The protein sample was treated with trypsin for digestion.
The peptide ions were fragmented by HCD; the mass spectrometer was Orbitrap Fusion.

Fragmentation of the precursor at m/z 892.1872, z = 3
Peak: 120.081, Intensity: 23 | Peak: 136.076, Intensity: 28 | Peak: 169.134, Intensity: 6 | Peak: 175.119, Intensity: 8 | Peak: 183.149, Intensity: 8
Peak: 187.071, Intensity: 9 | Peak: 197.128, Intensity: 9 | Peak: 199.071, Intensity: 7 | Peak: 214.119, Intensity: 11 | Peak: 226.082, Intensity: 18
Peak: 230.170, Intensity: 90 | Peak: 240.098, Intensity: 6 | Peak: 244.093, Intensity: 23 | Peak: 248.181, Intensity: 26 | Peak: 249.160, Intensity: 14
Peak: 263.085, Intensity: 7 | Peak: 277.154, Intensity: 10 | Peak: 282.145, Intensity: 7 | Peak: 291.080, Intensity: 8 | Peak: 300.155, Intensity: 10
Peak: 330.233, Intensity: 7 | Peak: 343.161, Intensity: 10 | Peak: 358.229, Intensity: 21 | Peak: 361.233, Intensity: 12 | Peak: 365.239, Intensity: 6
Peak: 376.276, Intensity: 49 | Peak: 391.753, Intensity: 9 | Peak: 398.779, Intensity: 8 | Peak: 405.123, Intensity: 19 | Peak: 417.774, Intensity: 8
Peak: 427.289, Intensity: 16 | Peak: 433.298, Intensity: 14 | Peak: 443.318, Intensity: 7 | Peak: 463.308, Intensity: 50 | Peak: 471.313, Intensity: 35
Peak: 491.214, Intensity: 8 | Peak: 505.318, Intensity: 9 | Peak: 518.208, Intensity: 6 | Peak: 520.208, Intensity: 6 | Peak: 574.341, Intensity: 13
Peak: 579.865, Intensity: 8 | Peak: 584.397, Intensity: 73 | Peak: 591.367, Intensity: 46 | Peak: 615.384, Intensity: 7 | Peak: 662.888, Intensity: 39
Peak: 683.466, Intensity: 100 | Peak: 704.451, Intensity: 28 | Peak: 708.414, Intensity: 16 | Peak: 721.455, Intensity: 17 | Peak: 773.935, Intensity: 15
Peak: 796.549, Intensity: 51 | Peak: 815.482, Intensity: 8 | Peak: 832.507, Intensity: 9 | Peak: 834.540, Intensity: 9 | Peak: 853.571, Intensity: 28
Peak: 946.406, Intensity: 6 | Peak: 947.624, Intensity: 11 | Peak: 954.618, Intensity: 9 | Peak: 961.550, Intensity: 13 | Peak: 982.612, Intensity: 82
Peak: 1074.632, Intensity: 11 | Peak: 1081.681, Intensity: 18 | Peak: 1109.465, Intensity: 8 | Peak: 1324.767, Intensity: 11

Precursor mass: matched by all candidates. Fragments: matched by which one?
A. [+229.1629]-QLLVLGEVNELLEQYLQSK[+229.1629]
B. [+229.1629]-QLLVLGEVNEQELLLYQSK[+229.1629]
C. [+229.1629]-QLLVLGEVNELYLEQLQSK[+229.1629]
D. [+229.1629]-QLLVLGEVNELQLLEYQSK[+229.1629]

C, which is [+229.1629]-QLLVLGEVNELYLEQLQSK[+229.1629].

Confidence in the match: 99%
Fragment matches: 136.076 is immonium Y | 187.071 is int GE | 214.119 is int VN | 226.082 is int NE-H2O | 230.170 is intact tag | 244.093 is int NE | 249.160 is int LY-CO | 277.154 is int LY | 282.145 is int LGE-H2O | 300.155 is int LGE | 330.233 is a1 | 343.161 is int EVN | 358.229 is b1 | 376.276 is y1 | 443.318 is a2 | 463.308 is y2 | 471.313 is b2 | 574.341 is y3-NH3 | 584.397 is b3 | 591.367 is y3 | 683.466 is b4 | 704.451 is y4 | 796.549 is b5 | 815.482 is y5-NH3 | 832.507 is y5 | 853.571 is b6 | 954.618 is a7 | 961.550 is y6 | 982.612 is b7 | 1074.632 is y7 | 1081.681 is b8 | 1324.767 is b10